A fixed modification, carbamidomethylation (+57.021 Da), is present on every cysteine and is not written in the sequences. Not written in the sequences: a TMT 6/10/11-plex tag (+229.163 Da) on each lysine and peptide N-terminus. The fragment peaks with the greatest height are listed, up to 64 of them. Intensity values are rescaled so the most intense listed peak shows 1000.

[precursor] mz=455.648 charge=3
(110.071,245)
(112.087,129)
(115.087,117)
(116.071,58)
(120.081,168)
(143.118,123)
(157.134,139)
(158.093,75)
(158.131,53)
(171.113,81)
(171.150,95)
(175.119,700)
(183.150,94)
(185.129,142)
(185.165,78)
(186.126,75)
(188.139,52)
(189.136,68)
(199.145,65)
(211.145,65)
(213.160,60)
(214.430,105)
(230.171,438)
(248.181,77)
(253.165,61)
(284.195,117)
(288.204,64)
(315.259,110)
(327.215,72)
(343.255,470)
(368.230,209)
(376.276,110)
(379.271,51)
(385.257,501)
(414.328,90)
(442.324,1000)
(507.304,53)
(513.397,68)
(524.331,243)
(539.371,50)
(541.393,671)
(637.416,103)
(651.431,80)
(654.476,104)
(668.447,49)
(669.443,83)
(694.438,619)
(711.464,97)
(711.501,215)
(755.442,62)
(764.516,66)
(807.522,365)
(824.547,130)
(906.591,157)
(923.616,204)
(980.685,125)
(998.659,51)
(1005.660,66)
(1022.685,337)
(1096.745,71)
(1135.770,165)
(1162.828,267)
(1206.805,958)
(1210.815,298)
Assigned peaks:
m/z 175.119: y1
m/z 288.204: y2
m/z 385.257: y3
m/z 711.464: y6
m/z 824.547: y7
m/z 923.616: y8
m/z 1022.685: y9
m/z 343.255: b1
m/z 442.324: b2
m/z 541.393: b3
m/z 654.476: b4
m/z 711.501: b5
m/z 980.685: b7
m/z 539.371: b8 2+
m/z 158.093: y1-NH3
m/z 368.230: y3-NH3
m/z 524.331: y4-NH3
m/z 637.416: y5-NH3
m/z 694.438: y6-NH3
m/z 807.522: y7-NH3
m/z 906.591: y8-NH3
m/z 1005.660: y9-NH3
m/z 315.259: a1
m/z 414.328: a2
m/z 513.397: a3
m/z 143.118: internal LG-CO
m/z 171.113: internal LG
m/z 171.150: internal VV-CO
m/z 183.150: internal PI-CO
m/z 185.165: internal VL-CO
m/z 199.145: internal VV
m/z 211.145: internal PI
m/z 213.160: internal VL
m/z 284.195: internal LGI
m/z 327.215: internal GIR
m/z 112.087: immonium R-NH3
m/z 230.171: intact tag
ID: LVVLGIRPIR (very high, 99%)
Mods: only the fixed ones
Formula: C61[13C]4H118N17[15N]O13
Calculated monoisotopic mass: 1363.9230 Da
Protein: Regulator of nonsense transcripts 1 (UPF1, Q92900)
Species: Homo sapiens
Measured neutral mass: 1363.922 Da

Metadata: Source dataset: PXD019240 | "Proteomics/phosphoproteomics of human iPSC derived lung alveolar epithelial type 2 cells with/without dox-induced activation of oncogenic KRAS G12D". The sample was obtained from Homo sapiens. The peptides come from proteins digested with trypsin. Tandem mass spectra were obtained on Q Exactive HF-X. Multiply charged fragments may be listed at their singly charged m/z, since the data were charge-deconvoluted.